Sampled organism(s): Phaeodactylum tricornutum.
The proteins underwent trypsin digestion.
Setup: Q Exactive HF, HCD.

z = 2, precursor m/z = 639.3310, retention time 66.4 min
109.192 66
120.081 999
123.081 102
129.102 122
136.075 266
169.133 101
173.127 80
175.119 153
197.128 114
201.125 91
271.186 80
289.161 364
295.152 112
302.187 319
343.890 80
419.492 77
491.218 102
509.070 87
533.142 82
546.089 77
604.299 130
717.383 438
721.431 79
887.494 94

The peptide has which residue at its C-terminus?
It is arginine (R).

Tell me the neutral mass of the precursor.
Mass (neutral) 1276.647 Da, computed as (m/z − 1.00728) × 2.

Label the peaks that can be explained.
y1 (175.119), y2 (289.161), y4 (491.218), y5 (604.299), y6 (717.383), y8 (887.494), int(LS-CO) (173.127), int(LS) (201.125), F immonium (120.081)

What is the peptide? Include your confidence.
GAFDGIILSDNR
Probability: 99%

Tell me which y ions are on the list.
y1, y2, y4, y5, y6 and y8.